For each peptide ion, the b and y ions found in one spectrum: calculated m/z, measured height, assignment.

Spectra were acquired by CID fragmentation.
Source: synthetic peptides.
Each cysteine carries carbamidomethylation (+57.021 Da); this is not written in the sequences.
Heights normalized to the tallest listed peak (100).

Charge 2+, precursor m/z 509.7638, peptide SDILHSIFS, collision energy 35
Peak: 203.066, Intensity: 1 b2
Peak: 253.118, Intensity: 20 y2
Peak: 316.150, Intensity: 4 b3
Peak: 408.734, Intensity: 2 y7 2+
Peak: 429.234, Intensity: 9 b4
Peak: 453.234, Intensity: 4 y4
Peak: 457.243, Intensity: 100 b8 2+
Peak: 466.248, Intensity: 3 y8 2+
Peak: 566.293, Intensity: 1 b5
Peak: 590.293, Intensity: 5 y5
Peak: 703.377, Intensity: 4 y6
Peak: 766.409, Intensity: 25 b7
Peak: 816.461, Intensity: 3 y7
Peak: 913.478, Intensity: 26 b8

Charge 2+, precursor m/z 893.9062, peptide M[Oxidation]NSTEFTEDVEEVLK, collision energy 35
Peak: 260.197, Intensity: 3 y2
Peak: 262.086, Intensity: 8 b2
Peak: 349.118, Intensity: 6 b3
Peak: 359.265, Intensity: 6 y3
Peak: 450.165, Intensity: 3 b4
Peak: 480.748, Intensity: 2 y8 2+
Peak: 488.308, Intensity: 15 y4
Peak: 579.208, Intensity: 13 b5
Peak: 604.806, Intensity: 1 y10 2+
Peak: 617.350, Intensity: 30 y5
Peak: 716.419, Intensity: 15 y6
Peak: 719.851, Intensity: 2 y12 2+
Peak: 726.276, Intensity: 12 b6
Peak: 763.367, Intensity: 2 y13 2+
Peak: 820.388, Intensity: 3 y14 2+
Peak: 827.324, Intensity: 8 b7
Peak: 831.446, Intensity: 36 y7
Peak: 956.367, Intensity: 6 b8
Peak: 960.488, Intensity: 42 y8
Peak: 1061.536, Intensity: 88 y9
Peak: 1071.394, Intensity: 8 b9
Peak: 1170.462, Intensity: 8 b10
Peak: 1208.604, Intensity: 100 y10
Peak: 1299.505, Intensity: 5 b11
Peak: 1337.647, Intensity: 34 y11
Peak: 1428.547, Intensity: 7 b12
Peak: 1438.695, Intensity: 35 y12
Peak: 1525.727, Intensity: 22 y13
Peak: 1527.616, Intensity: 7 b13
Peak: 1639.770, Intensity: 2 y14
Peak: 1640.700, Intensity: 8 b14

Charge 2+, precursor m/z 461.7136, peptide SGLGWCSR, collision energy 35
Peak: 175.119, Intensity: 2 y1
Peak: 258.145, Intensity: 17 b3
Peak: 262.151, Intensity: 8 y2
Peak: 304.634, Intensity: 3 y4 2+
Peak: 315.166, Intensity: 12 b4
Peak: 333.145, Intensity: 2 y5 2+
Peak: 389.687, Intensity: 56 y6 2+
Peak: 418.198, Intensity: 7 y7 2+
Peak: 422.182, Intensity: 42 y3
Peak: 501.246, Intensity: 17 b5
Peak: 608.261, Intensity: 36 y4
Peak: 661.276, Intensity: 4 b6
Peak: 665.282, Intensity: 100 y5
Peak: 748.308, Intensity: 1 b7
Peak: 778.366, Intensity: 5 y6